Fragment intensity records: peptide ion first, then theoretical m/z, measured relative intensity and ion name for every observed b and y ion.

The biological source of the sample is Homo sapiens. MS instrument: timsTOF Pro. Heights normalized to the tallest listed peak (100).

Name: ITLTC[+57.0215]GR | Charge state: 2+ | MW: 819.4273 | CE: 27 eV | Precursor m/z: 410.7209
ProductMz;height (%);ion
232.1404;31;y2
392.1711;28;y3
493.2188;45;y4
606.3028;95;y5
646.3229;13;b6
707.3505;100;y6
$$$$

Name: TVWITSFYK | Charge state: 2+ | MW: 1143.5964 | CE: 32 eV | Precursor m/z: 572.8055
ProductMz;height (%);ion
457.2445;62;y3
544.2766;51;y4
645.3243;78;y5
758.4083;77;y6
944.4876;100;y7
1043.5560;23;y8
$$$$

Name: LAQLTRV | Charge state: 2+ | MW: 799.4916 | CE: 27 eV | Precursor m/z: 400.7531
ProductMz;height (%);ion
313.1870;28;b3
375.2350;64;y3
488.3191;100;y4
616.3777;85;y5
687.4148;60;y6
$$$$

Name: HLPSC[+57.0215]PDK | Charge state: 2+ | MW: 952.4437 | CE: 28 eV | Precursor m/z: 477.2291
ProductMz;height (%);ion
359.1925;77;y3
435.2350;26;b4
519.2231;56;y4
606.2552;36;y5
703.3079;100;y6
807.3454;21;b7
816.3920;59;y7
$$$$

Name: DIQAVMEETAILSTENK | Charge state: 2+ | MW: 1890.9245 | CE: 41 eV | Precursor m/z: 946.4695
ProductMz;height (%);ion
428.2140;64;b4
491.2460;38;y4
527.2824;86;b5
578.2780;100;y5
691.3621;34;y6
804.4462;38;y7
875.4833;53;y8
976.5309;60;y9
1017.4557;72;b9
1088.4928;43;b10
1105.5735;48;y10
1365.6566;51;y12
$$$$

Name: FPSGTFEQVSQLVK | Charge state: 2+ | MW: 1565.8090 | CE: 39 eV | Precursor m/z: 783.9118
ProductMz;height (%);ion
246.1812;44;y2
332.1605;81;b3
359.2653;46;y3
389.1819;43;b4
490.2296;86;b5
574.3559;100;y5
637.2980;40;b6
673.4243;50;y6
801.4829;62;y7
930.5255;61;y8
1077.5939;57;y9
1080.4996;43;b10
1235.6631;53;y11
1321.6423;16;b12
1322.6951;44;y12
$$$$

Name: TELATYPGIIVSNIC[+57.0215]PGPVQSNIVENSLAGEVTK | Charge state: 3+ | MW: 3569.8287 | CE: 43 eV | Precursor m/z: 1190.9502
ProductMz;height (%);ion
248.1605;100;y2
344.1816;61;b3
347.2289;31;y3
415.2187;16;b4
476.2715;5;y4
516.2664;57;b5
604.3301;41;y6
679.3297;57;b6
717.4141;16;y7
918.4891;40;y9
946.4880;39;b9
970.0102;41;y19(2+)
1047.5317;31;y10
1050.0255;61;y20(2+)
1059.5721;25;b10
1158.6405;28;b11
1207.1050;30;y23(2+)
1256.6393;36;y24(2+)
1259.6842;12;y12
1313.1813;45;y25(2+)
1359.7155;53;b13
1446.7604;66;y28(2+)
1460.7592;57;y14
1472.7996;16;b14
$$$$

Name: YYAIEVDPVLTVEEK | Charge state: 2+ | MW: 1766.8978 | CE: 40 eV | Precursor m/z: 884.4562
ProductMz;height (%);ion
327.1339;45;b2
398.1711;100;b3
405.1980;37;y3
511.2551;43;b4
605.3141;46;y5
640.2977;32;b5
718.3981;67;y6
854.3931;49;b7
914.5193;86;y8
1029.5463;13;y9
1128.6146;24;y10
1257.6572;27;y11
1370.7413;34;y12
1441.7784;5;y13
$$$$

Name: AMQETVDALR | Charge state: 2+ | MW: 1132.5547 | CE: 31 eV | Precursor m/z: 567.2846
ProductMz;height (%);ion
331.1435;8;b3
359.2401;100;y3
460.1860;30;b4
474.2671;52;y4
573.3355;74;y5
674.3832;57;y6
803.4258;42;y7
931.4843;82;y8
$$$$